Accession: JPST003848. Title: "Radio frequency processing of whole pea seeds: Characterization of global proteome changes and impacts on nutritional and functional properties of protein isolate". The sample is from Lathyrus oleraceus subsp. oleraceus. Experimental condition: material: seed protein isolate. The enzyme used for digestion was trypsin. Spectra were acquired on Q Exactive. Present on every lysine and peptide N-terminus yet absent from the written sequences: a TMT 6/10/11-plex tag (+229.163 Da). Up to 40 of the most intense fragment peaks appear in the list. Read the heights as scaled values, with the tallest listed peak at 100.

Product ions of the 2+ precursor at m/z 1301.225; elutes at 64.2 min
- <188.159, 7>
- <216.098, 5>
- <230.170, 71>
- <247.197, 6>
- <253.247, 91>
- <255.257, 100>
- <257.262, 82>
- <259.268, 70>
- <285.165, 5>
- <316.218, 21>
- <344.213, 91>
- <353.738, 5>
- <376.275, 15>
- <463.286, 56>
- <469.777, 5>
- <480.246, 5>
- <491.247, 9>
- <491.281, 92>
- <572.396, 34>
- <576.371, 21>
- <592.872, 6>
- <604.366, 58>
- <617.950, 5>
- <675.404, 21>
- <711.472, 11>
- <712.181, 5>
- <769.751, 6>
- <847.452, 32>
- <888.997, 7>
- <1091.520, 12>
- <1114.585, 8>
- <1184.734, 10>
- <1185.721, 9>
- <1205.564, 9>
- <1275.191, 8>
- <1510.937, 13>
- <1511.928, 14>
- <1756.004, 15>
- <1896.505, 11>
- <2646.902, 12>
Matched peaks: y1 376.275; y3 572.396; y8 1184.734; y11 1510.937; b1 344.213; b2 491.281; b3 604.366; b4 675.404; b6 847.452; b8 1091.520; b9 1205.564; y4-NH3 711.472; a1 316.218; a2 463.286; a3 576.371; internal SQ 216.098; internal QR 285.165; intact tag 230.170; y11 M+1 1511.928
Top hit: NFLAGDEDNVISQIQRPVK - very high, 99%
PTMs: only the fixed ones
Monoisotopic mass: 2600.4328 Da
Matched intensity: 56%
Cleavages seen: 10 of 18
Measured neutral mass: 2600.435 Da